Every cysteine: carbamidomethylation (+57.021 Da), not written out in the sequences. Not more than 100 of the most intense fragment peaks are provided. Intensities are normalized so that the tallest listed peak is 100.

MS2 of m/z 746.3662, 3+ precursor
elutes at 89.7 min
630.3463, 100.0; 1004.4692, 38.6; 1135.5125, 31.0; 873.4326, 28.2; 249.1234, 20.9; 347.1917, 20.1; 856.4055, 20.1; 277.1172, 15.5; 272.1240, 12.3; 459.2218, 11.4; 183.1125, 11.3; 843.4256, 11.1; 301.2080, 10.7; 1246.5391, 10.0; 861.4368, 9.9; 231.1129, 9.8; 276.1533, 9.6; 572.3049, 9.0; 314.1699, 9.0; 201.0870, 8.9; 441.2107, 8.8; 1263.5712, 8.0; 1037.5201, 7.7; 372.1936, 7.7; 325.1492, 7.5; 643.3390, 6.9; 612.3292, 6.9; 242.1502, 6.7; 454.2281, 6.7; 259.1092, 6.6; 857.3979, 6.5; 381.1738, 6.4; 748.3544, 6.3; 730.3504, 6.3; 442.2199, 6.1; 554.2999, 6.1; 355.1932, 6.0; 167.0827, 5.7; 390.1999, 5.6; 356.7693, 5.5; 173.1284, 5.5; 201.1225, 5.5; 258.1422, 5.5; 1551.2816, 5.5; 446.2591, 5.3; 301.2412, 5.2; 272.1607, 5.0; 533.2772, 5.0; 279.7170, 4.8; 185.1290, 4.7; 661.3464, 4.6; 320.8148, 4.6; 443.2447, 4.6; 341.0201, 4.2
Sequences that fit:
  EFLSIAEALQMMQDPSVAEK - 99%
Chemical formula: C97H157N23O33S2
Monoisotopic mass: 2236.0756 Da
Error: +0.5 ppm
Matched intensity: 77%
Backbone bonds with an ion: 12 of 19
Taxon: Segatella baroniae
Annotation: 173.1284 = int(LS-CO) | 183.1125 = int(LS-H2O) | 185.1290 = int(IA) | 201.0870 = int(AE) | 201.1225 = int(LS) | 242.1502 = int(LQ) | 249.1234 = a2 | 258.1422 = y2-H2O | 259.1092 = b2-H2O | 272.1240 = int(AEA) | 272.1607 = int(SIA) | 276.1533 = y2 | 277.1172 = b2 | 314.1699 = int(IAE) | 347.1917 = y3 | 372.1936 = b3-H2O | 390.1999 = b3 | 446.2591 = y4 | 459.2218 = b4-H2O | 572.3049 = b5-H2O | 612.3292 = y6-H2O | 630.3463 = y6 | 643.3390 = b6-H2O | 661.3464 = b6 | 843.4256 = b8-H2O | 856.4055 = y8-NH3 | 861.4368 = b8 | 873.4326 = y8 | 1004.4692 = y9 | 1135.5125 = y10 | 1246.5391 = y11-NH3 | 1263.5712 = y11

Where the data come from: Organism of origin: Segatella baroniae B14. Prevotella bryantii B14 was grown anaerobically with or without monensin (ethanol vehicle control) and sampled over 72 h for label-free proteomics. The design compares monensin-treated and control cultures across time points, with triplicate cultures. Protein extraction, SDS-PAGE, in-gel tryptic digest, STAGE tips; nano-LC (C18, 110 min gradient) on Q Exactive HF-X, label-free quantification with MaxQuant. Sample conditions: strain: B14; material: cells; medium: M2-B. Protease used: trypsin. Fragmentation mode: HCD.